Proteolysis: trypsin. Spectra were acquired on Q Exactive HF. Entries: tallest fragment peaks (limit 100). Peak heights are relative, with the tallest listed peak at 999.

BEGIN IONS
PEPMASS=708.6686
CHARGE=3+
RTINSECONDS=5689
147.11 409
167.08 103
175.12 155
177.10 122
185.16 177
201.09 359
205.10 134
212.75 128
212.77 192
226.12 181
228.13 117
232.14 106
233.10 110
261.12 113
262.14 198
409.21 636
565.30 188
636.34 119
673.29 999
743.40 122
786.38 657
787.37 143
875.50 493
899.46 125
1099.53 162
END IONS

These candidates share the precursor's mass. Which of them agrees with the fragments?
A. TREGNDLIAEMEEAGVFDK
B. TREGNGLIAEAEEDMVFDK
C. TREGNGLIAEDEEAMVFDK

Option A, TREGNDLIAEMEEAGVFDK. Matched b and y ions stand at 9 for A, 3 for B and 3 for C.

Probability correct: 0.99
Fragment assignments: 147.11 is y1, 201.09 is internal-AE, 228.13 is internal-AGV, 262.14 is y2, 409.21 is y3, 565.30 is y5, 636.34 is y6, 673.29 is b6, 786.38 is b7, 899.46 is b8, 1099.53 is b10